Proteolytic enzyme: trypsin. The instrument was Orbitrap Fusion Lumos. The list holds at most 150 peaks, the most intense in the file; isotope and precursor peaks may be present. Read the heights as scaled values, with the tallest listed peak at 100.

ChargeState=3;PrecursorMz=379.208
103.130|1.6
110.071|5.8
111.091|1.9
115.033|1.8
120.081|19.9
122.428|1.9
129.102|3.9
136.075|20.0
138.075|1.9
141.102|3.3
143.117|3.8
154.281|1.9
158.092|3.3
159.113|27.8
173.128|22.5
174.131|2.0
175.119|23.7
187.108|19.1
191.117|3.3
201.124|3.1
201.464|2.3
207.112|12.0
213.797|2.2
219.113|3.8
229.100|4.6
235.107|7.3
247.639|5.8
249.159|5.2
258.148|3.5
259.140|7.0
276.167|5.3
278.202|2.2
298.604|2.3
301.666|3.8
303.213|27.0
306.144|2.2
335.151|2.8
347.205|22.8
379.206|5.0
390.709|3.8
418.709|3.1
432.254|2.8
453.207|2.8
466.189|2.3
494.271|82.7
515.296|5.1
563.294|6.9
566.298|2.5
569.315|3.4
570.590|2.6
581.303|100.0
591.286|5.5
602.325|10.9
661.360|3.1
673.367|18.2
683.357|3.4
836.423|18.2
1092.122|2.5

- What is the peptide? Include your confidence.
  #1 VSIYASPDKR	confident, 99%

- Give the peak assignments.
  136.08 → immonium Y
158.09 → y1-NH3
159.11 → a2
175.12 → y1
187.11 → b2
258.15 → y4++
301.67 → y5++
303.21 → y2
379.21 → precursor+++
515.30 → y4
602.33 → y5
673.37 → y6
836.42 → y7

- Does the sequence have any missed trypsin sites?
  1 missed, following K9.